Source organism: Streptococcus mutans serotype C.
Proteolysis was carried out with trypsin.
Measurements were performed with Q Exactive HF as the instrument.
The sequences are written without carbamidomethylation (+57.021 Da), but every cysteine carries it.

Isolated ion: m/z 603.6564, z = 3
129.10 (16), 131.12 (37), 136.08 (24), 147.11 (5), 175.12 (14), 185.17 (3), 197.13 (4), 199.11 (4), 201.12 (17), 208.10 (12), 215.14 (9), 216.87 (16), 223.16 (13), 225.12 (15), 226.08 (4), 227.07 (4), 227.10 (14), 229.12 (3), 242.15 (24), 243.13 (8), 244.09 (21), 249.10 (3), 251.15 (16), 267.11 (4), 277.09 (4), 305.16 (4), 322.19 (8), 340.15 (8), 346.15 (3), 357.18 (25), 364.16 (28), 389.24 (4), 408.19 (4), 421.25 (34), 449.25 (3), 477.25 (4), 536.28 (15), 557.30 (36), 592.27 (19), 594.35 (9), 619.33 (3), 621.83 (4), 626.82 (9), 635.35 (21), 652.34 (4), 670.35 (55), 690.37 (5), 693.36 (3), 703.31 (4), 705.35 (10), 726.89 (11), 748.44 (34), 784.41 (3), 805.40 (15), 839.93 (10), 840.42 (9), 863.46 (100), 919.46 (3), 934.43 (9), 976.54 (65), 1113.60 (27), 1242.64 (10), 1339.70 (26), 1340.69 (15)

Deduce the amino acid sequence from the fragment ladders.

Precursor (3+) at m/z 603.6564: neutral mass 1807.947 Da.

y series, C-terminal residue first, counted from water plus a proton (19.018):
y1 175.12: +156.10 = R
y2 322.19: +147.07 = F
y3 421.25: +99.06 = V
y4 536.28: +115.03 = D
y5 635.35: +99.07 = V
y6 748.44: +113.09 = L/I
y7 863.46: +115.02 = D
y8 976.54: +113.08 = L/I
y9 1113.60: +137.06 = H
y10 1242.64: +129.04 = E
y11 1339.70: +97.06 = P
The whole peptide (MH+) lies 469.25 above the last y ion, matching a gap (residues unknown)

b ladder, starting at 1.007 for a proton, read from the N-terminus:
b2 242.15: +241.14 = a gap, perhaps L/I + Q
b3 357.18: +115.03 = D

Joining the ladders at b 357.18 and y 1339.70: 113.08 = L/I

Result: [241.14 Da]DLPEHLDLVDVFR, incomplete where a mass is shown. L is written for L/I.

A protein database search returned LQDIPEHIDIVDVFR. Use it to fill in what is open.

LQ weighs 241.143, for the gap of 241.14.
Whole peptide: calculated 1807.947 Da, measured 1807.947.

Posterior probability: 99%
Assignments: 175.12 (y1), 199.11 (PE-28 internal), 201.12 (DI-28 internal), 223.16 (HI-28 internal), 225.12 (b2-17), 227.10 (PE internal), 229.12 (DI internal), 242.15 (b2), 244.09 (QD internal), 249.10 (EH-18 internal), 251.15 (HI internal), 267.11 (EH internal), 305.16 (y2-17), 322.19 (y2), 340.15 (b3-17), 346.15 (PEH-18 internal), 357.18 (b3), 364.16 (PEH internal), 421.25 (y3), 477.25 (IPEH internal), 536.28 (y4), 557.30 (y9^2), 592.27 (PEHID internal), 621.83 (y10^2), 635.35 (y5), 670.35 (y11^2), 705.35 (PEHIDI internal), 726.89 (y12^2), 748.44 (y6), 784.41 (y13^2), 839.93 (y14-17^2), 863.46 (y7), 976.54 (y8), 1113.60 (y9), 1242.64 (y10), 1339.70 (y11)